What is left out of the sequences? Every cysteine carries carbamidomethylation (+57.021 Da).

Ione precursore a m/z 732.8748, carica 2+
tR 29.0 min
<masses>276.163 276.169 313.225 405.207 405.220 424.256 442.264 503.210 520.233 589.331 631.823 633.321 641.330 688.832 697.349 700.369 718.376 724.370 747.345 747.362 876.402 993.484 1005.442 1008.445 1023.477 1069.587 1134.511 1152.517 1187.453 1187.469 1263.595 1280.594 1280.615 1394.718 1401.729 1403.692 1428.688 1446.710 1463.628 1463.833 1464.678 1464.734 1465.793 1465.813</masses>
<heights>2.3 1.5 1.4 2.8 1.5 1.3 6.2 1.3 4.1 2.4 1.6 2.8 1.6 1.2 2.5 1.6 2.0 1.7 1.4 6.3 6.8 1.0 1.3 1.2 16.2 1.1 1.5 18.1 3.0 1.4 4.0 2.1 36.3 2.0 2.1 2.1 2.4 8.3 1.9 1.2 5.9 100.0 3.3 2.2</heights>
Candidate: ALKEFENIDETR (0.99)
Error: +6.4 ppm
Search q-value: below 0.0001
Organism: Chryseobacterium nematophagum
Observed mass: 1463.735 Da
Order not shown by the fragments: T11-R12
Labelled peaks: 276.17: y2; 405.21: y3; 520.23: y4; 633.32: y5; 747.36: y6; 876.40: y7; 1023.48: y8; 1152.52: y9; 1280.62: y10; 697.35: y11 2+; 313.23: b3; 442.26: b4; 589.33: b5; 718.38: b6; 503.21: y4-NH3; 1134.51: y9-H2O; 1263.60: y10-NH3; 688.83: y11-NH3 2+; 424.26: b4-H2O; 700.37: b6-H2O; 1464.73: precursor

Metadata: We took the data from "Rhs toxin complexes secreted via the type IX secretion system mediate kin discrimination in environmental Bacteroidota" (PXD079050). Sample species: Chryseobacterium nematophagum. Proteins were proteolysed with trypsin. Acquired on timsTOF HT.